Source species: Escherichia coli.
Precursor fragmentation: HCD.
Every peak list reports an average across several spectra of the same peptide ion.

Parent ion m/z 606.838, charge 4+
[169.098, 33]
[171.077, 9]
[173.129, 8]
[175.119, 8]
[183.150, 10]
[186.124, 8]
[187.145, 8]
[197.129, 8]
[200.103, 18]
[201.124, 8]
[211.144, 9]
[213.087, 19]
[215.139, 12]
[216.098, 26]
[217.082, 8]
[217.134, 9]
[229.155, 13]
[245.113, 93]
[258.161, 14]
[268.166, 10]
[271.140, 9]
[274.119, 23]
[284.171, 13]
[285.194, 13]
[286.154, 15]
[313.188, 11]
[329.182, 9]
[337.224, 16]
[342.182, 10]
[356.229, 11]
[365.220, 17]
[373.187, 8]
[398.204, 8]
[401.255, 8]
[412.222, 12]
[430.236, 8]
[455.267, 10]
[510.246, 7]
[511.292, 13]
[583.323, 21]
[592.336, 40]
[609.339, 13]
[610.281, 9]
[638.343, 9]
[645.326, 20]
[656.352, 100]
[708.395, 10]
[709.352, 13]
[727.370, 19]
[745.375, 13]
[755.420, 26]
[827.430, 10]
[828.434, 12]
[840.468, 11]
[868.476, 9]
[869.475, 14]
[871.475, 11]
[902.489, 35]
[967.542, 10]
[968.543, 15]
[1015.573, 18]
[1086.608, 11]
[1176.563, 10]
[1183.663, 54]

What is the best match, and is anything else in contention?
1. SGALTVSEIAAAGLPALFVPFQHK: near certain, 99%

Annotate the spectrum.
284.171 y2
656.352 y5
755.420 y6
902.489 y7
1015.573 y8
1086.608 y9
1183.663 y10
592.336 y10++
216.098 b3
329.182 b4
745.375 b8
511.292 b6-H2O
727.370 b8-H2O
200.103 int AAG
268.166 int GLP
271.140 int AAAG
313.188 int AAGL
373.187 int PFQ
510.246 int PFQH

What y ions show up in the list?
y2, y5, y6, y7, y8, y9 and y10.

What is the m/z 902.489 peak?
Ion: y7. m/z: 902.489. Corresponds to the last 7 residues (FVPFQHK), charge 1+.